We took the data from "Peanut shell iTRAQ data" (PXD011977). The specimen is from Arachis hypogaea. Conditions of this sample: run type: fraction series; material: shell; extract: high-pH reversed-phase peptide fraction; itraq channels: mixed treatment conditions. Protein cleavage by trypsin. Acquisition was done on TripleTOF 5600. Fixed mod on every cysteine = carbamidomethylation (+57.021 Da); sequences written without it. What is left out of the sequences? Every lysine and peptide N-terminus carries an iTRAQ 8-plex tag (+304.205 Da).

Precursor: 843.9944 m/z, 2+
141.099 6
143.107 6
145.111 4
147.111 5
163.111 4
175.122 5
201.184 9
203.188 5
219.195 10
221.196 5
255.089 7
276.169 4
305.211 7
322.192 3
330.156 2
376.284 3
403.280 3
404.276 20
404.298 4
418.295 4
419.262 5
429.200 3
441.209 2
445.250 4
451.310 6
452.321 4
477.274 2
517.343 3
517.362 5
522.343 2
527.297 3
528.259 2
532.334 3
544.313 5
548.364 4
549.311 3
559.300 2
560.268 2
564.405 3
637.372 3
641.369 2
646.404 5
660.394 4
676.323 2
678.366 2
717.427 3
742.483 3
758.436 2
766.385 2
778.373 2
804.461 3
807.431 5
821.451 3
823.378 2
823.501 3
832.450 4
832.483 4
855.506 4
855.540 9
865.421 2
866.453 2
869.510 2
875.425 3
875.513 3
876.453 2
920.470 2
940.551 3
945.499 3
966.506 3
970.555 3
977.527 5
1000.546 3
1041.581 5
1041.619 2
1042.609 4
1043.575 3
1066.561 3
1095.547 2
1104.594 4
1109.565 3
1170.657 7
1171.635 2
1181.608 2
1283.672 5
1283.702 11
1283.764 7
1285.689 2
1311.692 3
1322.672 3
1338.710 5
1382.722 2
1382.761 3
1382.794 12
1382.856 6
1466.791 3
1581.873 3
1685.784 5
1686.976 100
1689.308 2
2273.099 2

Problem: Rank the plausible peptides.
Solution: VLEADIVVVGVGGR
Assignment confidence: 0.99
Runners-up: -

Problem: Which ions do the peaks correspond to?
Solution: 404.276: b1; 855.540: y9; 305.211: tag ion; 1170.657: y12; 517.362: b2; 544.313: y6; 175.122: y1; 646.404: b3; 445.250: y5; 832.483: b5; 970.555: y10; 527.297: y6-NH3; 376.284: a1; 322.192: y7^2+; 1041.619: y11; 477.274: y10-NH3^2+

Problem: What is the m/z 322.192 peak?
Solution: It is y7^2+ at m/z 322.192: the last 7 residues (VVGVGGR), charge 2+.